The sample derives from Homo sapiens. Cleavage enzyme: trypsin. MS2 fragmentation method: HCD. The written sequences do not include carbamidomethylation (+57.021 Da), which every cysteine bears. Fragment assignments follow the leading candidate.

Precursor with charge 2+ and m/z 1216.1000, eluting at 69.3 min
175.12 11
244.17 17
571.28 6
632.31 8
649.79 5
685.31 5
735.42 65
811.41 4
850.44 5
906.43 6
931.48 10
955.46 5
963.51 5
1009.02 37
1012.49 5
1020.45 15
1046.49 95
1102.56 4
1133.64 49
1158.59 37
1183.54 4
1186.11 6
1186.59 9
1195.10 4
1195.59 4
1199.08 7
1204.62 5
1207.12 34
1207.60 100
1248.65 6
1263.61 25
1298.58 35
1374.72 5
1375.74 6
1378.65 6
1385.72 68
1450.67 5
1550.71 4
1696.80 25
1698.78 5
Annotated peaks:
- y1, 175.12
- b5, 571.28
- b11²⁺, 649.79
- b12²⁺, 685.31
- y6, 735.42
- y7, 850.44
- b17²⁺, 955.46
- y17²⁺, 1009.02
- b9, 1046.49
- y10, 1133.64
- y20²⁺, 1158.59
- b10, 1183.54
- precursor-NH3²⁺, 1207.60
- y11, 1248.65
- b11, 1298.58
- y12, 1385.72
- b13-H2O, 1450.67
- b15, 1696.80
Peptide call: DIADRFNVDHDAVLDNVLYAR, probability 99%
Modifications: none
Theoretical neutral mass: 2430.1928 Da
Mass error: -3.0 ppm
Intensity explained: 74%
Protein's organism: Homo sapiens
Neutral mass: 2430.185 Da
Order not shown by the fragments: I2-D4, F6-D9, V13-L14, N16-V17, L18-A20